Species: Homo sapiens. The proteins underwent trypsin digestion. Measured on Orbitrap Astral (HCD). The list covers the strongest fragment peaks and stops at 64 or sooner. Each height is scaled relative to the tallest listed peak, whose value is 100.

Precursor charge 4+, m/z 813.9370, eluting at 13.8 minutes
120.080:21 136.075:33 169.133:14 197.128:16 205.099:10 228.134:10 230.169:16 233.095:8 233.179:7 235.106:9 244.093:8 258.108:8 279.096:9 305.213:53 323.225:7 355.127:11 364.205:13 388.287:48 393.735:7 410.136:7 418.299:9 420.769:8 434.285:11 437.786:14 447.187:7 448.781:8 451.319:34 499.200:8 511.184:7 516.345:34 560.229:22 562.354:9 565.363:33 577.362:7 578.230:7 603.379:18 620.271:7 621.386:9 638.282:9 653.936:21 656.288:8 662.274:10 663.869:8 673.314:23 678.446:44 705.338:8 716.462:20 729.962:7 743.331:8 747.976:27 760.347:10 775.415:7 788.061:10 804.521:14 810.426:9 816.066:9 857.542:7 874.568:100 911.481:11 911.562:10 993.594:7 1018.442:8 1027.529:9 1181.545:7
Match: TSQENISFETMYDVLSTK[+304.2071]PVLNK[+304.2071], very high, 99%
PTMs: a TMTpro tag on K18 and a TMTpro tag on K23
Explained intensity: 63%
Cleavages seen: 11 of 22
From protein: Acid ceramidase (ASAH1, Q13510)
Location: 344-366
Observed mass: 3251.719 Da
Stretches of unproven order: T1-N5, F8-Y12, D13-V14, S16-T17, P19-V20
Ions assigned: Imm-F 120.080; Imm-Y 136.075; int(PV-CO) 169.133; int(PV) 197.128; int(TM-CO) 205.099; int(NI) 228.134; int(TM) 233.095; int(SF) 235.106; int(EN) 244.093; int(QE) 258.108; int(YD) 279.096; intact tag 305.213; int(MYD) 410.136; y5++ 437.786; y1+ 451.319; int(TMYD) 511.184; b5+ 560.229; y2+ 565.363; int(STK[+304.2071]-H2O) 603.379; int(STK[+304.2071]) 621.386; y6++ 653.936; b6-NH3+ 656.288; b6+ 673.314; y3+ 678.446; y8++ 747.976; b7+ 760.347; y9++ 804.521; y5-NH3+ 857.542; y5+ 874.568; y11++ 911.562; b9-H2O+ 1018.442